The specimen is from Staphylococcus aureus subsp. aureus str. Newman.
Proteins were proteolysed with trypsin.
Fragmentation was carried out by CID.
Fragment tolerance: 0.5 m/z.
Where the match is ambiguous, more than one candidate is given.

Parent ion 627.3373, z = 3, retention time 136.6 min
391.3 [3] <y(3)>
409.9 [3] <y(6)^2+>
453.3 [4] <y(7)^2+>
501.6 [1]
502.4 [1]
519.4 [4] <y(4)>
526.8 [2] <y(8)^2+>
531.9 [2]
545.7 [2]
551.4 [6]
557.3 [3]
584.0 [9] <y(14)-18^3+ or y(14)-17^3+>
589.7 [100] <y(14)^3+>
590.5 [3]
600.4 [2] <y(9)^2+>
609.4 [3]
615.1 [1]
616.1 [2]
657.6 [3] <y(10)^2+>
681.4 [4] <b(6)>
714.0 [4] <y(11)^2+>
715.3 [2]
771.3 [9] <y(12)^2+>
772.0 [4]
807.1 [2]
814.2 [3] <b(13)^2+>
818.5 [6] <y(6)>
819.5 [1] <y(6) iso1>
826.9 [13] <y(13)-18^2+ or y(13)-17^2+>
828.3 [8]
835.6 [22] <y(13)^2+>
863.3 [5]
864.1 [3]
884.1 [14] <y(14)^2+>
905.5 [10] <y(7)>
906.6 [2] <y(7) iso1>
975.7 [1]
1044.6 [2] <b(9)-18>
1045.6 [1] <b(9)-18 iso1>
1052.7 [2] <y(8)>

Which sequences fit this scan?
1) LPQDINFFSWLQHVK(+8.01) (prob. 99%)

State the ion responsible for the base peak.
That peak, m/z 589.7, is y(14)^3+: the last 14 residues (PQDINFFSWLQHVK), charge 3+.